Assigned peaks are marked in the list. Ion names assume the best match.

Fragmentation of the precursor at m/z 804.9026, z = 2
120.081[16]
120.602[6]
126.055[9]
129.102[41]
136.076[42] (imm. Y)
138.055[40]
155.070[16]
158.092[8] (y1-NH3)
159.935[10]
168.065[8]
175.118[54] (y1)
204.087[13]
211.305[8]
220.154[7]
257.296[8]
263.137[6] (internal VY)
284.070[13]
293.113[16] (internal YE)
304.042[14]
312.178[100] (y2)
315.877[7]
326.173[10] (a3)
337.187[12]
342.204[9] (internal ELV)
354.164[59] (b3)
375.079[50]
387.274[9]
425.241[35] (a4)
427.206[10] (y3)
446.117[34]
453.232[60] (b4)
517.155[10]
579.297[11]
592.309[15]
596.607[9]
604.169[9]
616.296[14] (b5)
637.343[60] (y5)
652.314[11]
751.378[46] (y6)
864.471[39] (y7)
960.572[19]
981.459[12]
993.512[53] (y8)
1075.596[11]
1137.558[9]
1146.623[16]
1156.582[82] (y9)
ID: [Glu->pyro-Glu]-EELVYELNPLDHR (75%)

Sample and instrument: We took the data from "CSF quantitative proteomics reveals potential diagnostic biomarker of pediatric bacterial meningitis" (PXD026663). Sample organism: Homo sapiens. Conditions of this sample: material: cerebrospinal fluid. Proteolysis was carried out with trypsin. The spectra were recorded on Q Exactive. Charge deconvolution was applied to those fragments whose charge was readable.